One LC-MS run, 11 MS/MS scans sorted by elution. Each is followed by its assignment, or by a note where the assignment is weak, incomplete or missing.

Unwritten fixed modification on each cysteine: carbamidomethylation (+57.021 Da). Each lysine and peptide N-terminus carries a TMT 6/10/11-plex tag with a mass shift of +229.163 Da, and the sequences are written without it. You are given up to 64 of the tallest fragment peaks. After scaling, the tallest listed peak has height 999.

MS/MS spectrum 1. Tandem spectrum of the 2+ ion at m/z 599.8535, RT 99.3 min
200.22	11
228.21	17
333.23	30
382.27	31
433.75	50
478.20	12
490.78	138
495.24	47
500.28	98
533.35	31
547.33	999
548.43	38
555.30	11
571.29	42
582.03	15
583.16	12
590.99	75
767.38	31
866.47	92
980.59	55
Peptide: AAQVPAVNIS
Confidence: 90%
Alternative assignments: nothing close
PTMs: only the fixed ones | Bond coverage: 4 of 9 | Taxon: Paratrimastix pyriformis | Termini: one end was not made by the enzyme | Order taken from the database: A1-Q3, V4-A6, I9-S10
Ions assigned: 500.28 -> b3 | 866.47 -> b7 | 590.99 -> precursor-18^2 | 980.59 -> b8 | 571.29 -> a4 | 767.38 -> b6 | 333.23 -> y3

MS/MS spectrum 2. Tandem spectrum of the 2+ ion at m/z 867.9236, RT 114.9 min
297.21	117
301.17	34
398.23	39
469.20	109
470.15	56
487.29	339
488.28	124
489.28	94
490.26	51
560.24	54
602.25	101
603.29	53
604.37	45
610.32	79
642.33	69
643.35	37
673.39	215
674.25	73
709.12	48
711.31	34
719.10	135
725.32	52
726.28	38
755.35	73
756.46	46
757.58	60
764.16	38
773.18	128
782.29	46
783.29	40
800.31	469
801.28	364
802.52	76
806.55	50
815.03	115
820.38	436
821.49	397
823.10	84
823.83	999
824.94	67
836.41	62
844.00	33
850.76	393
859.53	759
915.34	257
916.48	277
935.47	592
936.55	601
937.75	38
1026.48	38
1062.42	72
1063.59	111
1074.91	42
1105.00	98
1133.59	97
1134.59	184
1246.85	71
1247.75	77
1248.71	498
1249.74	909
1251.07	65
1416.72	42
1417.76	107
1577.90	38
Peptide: SNEIFDPTDPAQTA
Confidence: 99%
Alternative assignments: nothing close
PTMs: only the fixed ones | Bond coverage: 7 of 13 | Taxon: Paratrimastix pyriformis | Termini: one end was not made by the enzyme | Order taken from the database: S1-E3, P7-T8, P10-A11, Q12-A14
Ions assigned: 935.47 -> b6 | 1248.71 -> b9 | 800.31 -> y8 | 820.38 -> b5 | 487.29 -> y5 | 915.34 -> y9 | 673.39 -> b4 | 488.28 -> y5 13C | 469.20 -> y5-18 | 602.25 -> y6 | 1133.59 -> b8 | 674.25 -> b4 13C | 1062.42 -> y10 | 560.24 -> b3 | 603.29 -> y6 13C | 782.29 -> y8-18 | 1416.72 -> b11 | 301.17 -> y3-18

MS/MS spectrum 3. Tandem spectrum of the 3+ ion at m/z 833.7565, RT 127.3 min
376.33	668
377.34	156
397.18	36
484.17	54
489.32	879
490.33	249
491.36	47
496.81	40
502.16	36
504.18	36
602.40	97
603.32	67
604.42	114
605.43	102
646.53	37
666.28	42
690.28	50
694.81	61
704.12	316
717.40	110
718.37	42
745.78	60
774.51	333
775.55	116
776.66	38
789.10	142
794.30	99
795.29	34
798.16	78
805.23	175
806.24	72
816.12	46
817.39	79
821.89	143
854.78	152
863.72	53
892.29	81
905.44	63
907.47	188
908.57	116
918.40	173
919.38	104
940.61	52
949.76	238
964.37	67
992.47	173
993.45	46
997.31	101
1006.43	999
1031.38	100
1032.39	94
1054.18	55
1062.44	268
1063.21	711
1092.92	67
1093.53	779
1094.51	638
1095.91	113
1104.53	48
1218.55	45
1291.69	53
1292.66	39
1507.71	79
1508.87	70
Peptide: FCQ[Deamidated]QLGEPTSESMGDILK
Confidence: 80%
Alternative assignments: FCQQ[Deamidated]LGEPTSESMGDILK (15%)
Taxon: Paratrimastix pyriformis
Ions assigned (best match): 1006.43 -> b16^2 | 489.32 -> y2 | 1093.53 -> b7 | 376.33 -> y1 | 1094.51 -> b7 13C | 774.51 -> y5 | 704.12 -> y11^2 | 1062.44 -> b17^2 or y17^2 | 490.33 -> y2 13C | 949.76 -> b15^2 | 907.47 -> b5 | 992.47 -> y7 | 789.10 -> b12-18^2 | 908.57 -> b5 13C | 775.55 -> y5 13C | 717.40 -> y4 | 794.30 -> b4 | 602.40 -> y3 | 892.29 -> b14^2 | 1507.71 -> b11 | 1508.87 -> b11 13C | 964.37 -> b6 | 905.44 -> y6 | 940.61 -> b15-18^2 | 1104.53 -> y8-17 | 993.45 -> y7 13C | 718.37 -> y4 13C | 666.28 -> b3 | 496.81 -> y7^2 | 795.29 -> b4 13C

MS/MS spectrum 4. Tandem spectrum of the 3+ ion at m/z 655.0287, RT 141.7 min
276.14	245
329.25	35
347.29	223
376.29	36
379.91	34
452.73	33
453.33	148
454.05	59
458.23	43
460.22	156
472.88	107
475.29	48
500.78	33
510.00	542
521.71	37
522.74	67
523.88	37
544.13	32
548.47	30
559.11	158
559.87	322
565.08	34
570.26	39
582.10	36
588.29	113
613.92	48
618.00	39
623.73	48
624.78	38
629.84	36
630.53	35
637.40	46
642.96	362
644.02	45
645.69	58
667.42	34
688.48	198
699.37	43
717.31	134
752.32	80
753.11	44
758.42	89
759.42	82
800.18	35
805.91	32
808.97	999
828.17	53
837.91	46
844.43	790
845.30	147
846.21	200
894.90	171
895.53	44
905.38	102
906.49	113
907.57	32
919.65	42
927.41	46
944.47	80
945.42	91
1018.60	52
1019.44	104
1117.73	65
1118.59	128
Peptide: TDIAQ[Deamidated]FLVQEQLATR
Confidence: 65%
Alternative assignments: TDIAQFLVQ[Deamidated]EQLATR (15%)
Ions assigned (best match): 808.97 -> b12^2 | 844.43 -> b13^2 | 510.00 -> b7^2 | 559.87 -> b8^2 | 276.14 -> y2 | 347.29 -> y3 | 688.48 -> b10^2 | 894.90 -> b14^2 | 460.22 -> y4 | 717.31 -> y6 | 1118.59 -> b8 | 906.49 -> b6 | 588.29 -> y5 | 472.88 -> y8^2 | 1019.44 -> b7 | 944.47 -> y8 | 752.32 -> b11^2 | 927.41 -> y8-17 | 699.37 -> y6-18 | 570.26 -> y5-18 | 667.42 -> y11^2 | 907.57 -> b6 13C

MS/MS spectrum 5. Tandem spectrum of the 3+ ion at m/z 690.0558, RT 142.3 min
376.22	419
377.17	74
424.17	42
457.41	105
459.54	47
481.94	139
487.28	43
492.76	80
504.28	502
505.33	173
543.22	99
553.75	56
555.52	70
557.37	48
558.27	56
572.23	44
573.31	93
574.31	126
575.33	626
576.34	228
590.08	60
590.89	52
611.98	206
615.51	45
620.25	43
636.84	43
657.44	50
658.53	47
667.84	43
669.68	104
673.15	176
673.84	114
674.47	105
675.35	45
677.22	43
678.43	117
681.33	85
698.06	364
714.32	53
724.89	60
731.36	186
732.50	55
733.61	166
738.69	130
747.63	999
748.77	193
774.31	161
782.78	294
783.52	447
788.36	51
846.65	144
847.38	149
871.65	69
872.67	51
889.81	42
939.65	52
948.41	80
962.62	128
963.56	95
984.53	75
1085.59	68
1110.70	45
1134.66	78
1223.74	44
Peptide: not identified

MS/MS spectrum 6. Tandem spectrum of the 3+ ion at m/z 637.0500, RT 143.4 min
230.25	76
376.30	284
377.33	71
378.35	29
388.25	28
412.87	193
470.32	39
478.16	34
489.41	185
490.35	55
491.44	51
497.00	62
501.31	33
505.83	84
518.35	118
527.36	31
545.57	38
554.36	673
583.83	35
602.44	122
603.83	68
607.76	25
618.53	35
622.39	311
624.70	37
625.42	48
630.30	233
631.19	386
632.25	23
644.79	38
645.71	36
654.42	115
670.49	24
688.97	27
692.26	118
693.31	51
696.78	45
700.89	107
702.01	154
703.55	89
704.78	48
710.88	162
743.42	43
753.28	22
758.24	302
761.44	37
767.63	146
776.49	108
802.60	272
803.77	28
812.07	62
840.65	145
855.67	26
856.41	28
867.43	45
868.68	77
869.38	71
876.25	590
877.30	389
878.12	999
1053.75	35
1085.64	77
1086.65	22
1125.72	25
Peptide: unknown

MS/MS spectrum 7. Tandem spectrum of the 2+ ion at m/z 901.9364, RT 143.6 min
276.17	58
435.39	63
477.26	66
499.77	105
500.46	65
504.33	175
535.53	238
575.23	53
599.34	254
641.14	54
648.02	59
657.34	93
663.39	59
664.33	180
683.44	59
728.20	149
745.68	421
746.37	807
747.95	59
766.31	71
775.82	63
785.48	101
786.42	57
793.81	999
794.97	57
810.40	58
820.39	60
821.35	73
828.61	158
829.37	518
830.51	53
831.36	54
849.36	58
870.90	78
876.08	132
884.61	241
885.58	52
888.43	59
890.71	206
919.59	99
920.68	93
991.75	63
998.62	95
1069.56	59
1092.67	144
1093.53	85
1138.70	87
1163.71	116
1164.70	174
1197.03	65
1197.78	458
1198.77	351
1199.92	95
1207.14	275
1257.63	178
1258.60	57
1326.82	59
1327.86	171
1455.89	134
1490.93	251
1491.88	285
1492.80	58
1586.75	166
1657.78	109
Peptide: AIGWYVDEYQMAQ
Confidence: 60%
Alternative assignments: nothing close
Ions assigned: 884.61 -> y7 | 1163.71 -> b8 | 919.59 -> b6 | 657.34 -> b4 | 477.26 -> y4 | 820.39 -> b5 | 1326.82 -> b9 | 885.58 -> y7 13C

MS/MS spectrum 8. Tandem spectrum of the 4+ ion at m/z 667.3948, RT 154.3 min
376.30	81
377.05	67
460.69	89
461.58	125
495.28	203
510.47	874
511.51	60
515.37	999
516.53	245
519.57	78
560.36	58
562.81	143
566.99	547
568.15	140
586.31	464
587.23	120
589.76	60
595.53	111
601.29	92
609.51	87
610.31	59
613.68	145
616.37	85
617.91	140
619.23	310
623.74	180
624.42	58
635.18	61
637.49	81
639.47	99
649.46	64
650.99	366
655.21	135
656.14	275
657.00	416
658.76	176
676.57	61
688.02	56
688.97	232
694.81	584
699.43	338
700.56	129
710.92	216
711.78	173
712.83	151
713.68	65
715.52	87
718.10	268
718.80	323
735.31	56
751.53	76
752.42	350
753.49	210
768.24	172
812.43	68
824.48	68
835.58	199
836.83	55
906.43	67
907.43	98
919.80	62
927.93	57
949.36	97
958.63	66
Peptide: GAPLALPAVLNPGSPAGAALLAPAATR
Confidence: 90%
Alternative assignments: nothing close
PTMs: only the fixed ones | Bond coverage: 9 of 26 | Taxon: Paratrimastix pyriformis | Termini: one end was not made by the enzyme | Order taken from the database: G1-A5, P7-V9, P12-A19, P23-R27
Ions assigned: 515.37 -> y5 | 586.31 -> y6 | 752.42 -> b6 | 699.43 -> y7 | 516.53 -> y5 13C | 710.92 -> y16^2 | 753.49 -> b6 13C | 768.24 -> y17^2 | 700.56 -> y7 13C | 587.23 -> y6 13C | 639.47 -> b5 | 824.48 -> y18^2 | 812.43 -> y8 | 927.93 -> b19^2

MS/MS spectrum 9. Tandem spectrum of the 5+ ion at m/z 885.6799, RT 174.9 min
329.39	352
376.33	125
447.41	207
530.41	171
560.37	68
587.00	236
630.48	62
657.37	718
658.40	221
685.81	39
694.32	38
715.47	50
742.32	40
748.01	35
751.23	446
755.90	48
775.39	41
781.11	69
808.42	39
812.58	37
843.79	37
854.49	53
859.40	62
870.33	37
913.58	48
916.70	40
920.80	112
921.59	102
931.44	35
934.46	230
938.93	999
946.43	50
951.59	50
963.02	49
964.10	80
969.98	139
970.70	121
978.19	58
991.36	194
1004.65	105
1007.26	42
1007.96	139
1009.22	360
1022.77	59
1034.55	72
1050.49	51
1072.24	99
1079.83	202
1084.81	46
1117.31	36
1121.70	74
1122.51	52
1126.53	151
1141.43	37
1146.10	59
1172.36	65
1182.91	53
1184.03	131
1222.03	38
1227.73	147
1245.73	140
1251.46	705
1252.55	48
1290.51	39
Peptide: DVTGTENLISQLDANTAAVVVQNPTVFGHVIDM[Oxidation]APLAK with an M+1 precursor
Confidence: 85%
Alternative assignments: nothing close
PTMs: oxidation on M33 | Bond coverage: 10 of 37 | Taxon: Paratrimastix pyriformis | Order taken from the database: D1-N7, S10-L12, D13-V19, V21-A34
Ions assigned: 657.37 -> y4 | 751.23 -> b12^2 | 329.39 -> y4^2 | 587.00 -> b9^2 | 658.40 -> y4 13C | 447.41 -> y2 | 530.41 -> b8^2 | 376.33 -> y1 | 1072.24 -> b19^2 | 1121.70 -> b20^2 | 560.37 -> y3 | 946.43 -> b7 | 1141.43 -> y19^2

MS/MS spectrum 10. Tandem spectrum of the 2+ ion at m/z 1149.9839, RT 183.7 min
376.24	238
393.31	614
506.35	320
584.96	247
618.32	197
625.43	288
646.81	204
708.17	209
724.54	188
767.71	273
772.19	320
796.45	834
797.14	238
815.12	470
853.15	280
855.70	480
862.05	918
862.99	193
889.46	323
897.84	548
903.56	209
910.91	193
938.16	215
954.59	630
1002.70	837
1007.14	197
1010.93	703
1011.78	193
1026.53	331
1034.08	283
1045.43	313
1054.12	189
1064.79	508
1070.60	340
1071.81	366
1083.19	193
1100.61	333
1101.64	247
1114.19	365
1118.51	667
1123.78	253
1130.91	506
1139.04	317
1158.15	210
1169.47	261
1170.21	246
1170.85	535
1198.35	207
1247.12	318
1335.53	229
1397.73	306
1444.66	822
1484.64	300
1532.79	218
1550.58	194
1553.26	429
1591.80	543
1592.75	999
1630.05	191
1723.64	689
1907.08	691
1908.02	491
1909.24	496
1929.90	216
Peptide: ICDMCEMSGMFMALNPY
Confidence: 85%
Alternative assignments: nothing close
PTMs: only the fixed ones | Bond coverage: 7 of 16 | Taxon: Paratrimastix pyriformis | Termini: one end was not made by the enzyme | Order taken from the database: I1-D3, C5-M7, S8-M10, M12-A13, N15-Y17
Ions assigned: 1444.66 -> b10 | 1907.08 -> b14 | 393.31 -> y3 | 1591.80 -> b11 | 1130.91 -> y10 | 1908.02 -> b14 13C | 855.70 -> y7 | 506.35 -> y4 | 1169.47 -> b7 | 376.24 -> y3-17 | 1532.79 -> y13-18 | 618.32 -> b3 | 1550.58 -> y13

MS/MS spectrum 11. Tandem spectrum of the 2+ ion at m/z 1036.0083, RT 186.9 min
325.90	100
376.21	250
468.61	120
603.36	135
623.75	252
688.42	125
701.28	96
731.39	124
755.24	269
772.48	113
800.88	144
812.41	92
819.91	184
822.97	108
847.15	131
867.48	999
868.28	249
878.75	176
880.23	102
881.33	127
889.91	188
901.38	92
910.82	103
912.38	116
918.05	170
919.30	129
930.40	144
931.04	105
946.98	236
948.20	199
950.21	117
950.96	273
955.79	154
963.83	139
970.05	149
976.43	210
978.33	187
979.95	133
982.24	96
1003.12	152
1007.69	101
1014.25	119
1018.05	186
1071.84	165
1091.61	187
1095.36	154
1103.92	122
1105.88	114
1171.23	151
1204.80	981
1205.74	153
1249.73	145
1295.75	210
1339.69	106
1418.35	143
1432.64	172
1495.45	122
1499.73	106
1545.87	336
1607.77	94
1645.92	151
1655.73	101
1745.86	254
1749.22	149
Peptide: SVGVGEFADLPLMAEFC
Confidence: 80%
Alternative assignments: nothing close
Ions assigned: 867.48 -> y7 | 1204.80 -> b10 | 1545.87 -> b13 | 1745.86 -> b15 | 868.28 -> y7 13C | 976.43 -> b8 | 1091.61 -> b9 | 1095.36 -> y9 | 1205.74 -> b10 13C | 1499.73 -> y13 | 1655.73 -> y15

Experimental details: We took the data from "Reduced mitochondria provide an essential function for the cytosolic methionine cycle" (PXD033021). The sample was taken from Paratrimastix pyriformis. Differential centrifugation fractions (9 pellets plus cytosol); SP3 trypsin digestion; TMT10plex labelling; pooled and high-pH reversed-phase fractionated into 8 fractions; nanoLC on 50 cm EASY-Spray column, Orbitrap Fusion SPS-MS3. Experimental condition: material: cells; tmt channels: differential centrifugation subcellular fractions (LOPIT). Protein digestion was performed with trypsin. Tandem mass spectra were obtained on Orbitrap Fusion by means of CID fragmentation. Fragment tolerance: 0.5 m/z.